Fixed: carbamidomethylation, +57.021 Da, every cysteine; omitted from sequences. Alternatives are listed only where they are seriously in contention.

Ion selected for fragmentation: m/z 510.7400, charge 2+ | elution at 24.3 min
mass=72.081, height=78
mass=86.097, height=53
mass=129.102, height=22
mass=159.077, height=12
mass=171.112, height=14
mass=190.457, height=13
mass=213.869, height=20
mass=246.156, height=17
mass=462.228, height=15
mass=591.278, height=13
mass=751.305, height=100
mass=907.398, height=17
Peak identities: {"72.081": "immonium V", "86.097": "immonium L/I", "171.112": "b2", "246.156": "y2", "462.228": "y4", "591.278": "y5", "751.305": "y6", "907.398": "y8"}
Best match: LGVCESEAR
Conf.: 0.90
Formula: C40H69N13O16S
Calculated mass: 1019.4706 Da
Precursor mass error: -5.0 ppm
Explained intensity: 82%
Bond coverage: 6 of 8
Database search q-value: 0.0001
Measured neutral mass: 1019.465 Da
Order not shown by the fragments: S6-E7, A8-R9

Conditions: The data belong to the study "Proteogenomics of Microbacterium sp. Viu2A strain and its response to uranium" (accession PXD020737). This one is from Microbacterium sp. Experimental condition: strain: Viu2A. The protein sample was treated with trypsin for digestion. The mass spectrometer was Q Exactive HF.